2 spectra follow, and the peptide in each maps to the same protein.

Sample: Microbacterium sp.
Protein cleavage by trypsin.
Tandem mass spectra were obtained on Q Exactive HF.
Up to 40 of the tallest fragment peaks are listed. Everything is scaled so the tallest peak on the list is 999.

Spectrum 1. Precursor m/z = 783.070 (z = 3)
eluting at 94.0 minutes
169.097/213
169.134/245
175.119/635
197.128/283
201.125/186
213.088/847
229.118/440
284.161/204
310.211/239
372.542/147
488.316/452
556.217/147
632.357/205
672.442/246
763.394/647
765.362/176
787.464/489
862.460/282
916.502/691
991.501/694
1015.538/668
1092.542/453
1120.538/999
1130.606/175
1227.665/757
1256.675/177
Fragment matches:
175.119 y(1) +R
488.316 y(4) +SIL
672.442 y(6) +AI
787.464 y(7) +D
916.502 y(8) +E
1130.606 y(10) +DV
1227.665 y(11) +P
632.357 b(5)
763.394 b(6) +M
862.460 b(7) +V
991.501 b(8) +E
1120.538 b(9) +E
201.125 int TV
213.088 int PD
229.118 int VE
Possible peptides:
1. RFQTVMVEEPDVEDAISILR: 99%

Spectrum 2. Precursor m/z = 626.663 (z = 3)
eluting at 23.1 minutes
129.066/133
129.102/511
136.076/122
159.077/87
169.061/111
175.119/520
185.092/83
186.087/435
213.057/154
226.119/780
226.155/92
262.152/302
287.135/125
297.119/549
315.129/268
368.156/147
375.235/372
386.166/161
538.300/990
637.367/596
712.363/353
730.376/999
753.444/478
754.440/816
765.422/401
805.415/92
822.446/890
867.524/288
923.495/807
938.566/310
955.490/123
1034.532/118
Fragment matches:
175.119 y(1) +R
262.152 y(2) +S
375.235 y(3) +L
538.300 y(4) +Y
637.367 y(5) +V
765.422 y(6) +Q
822.446 y(7) +G
923.495 y(8) +T
226.155 b(2) +KP
730.376 b(8)
955.490 b(10) +PQ
805.415 y(7)-NH3
1034.532 y(9)-NH3
712.363 b(8)-H2O
159.077 int TG
185.092 int PS
186.087 int GQ
226.119 int PQ
287.135 int QTG
136.076 Imm-Y
Possible peptides:
1. KPSVSGSSPQTGQVYLSR: 99%

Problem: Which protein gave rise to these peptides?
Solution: Chaperone protein ClpB (clpB_1, A0A4Y4B7Q1, Microbacterium maritypicum).

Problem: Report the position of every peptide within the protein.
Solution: KPSVSGSSPQTGQVYLSR (71-88), RFQTVMVEEPDVEDAISILR (337-356).

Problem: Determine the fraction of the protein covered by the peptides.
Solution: 38 of its 875 residues (4%).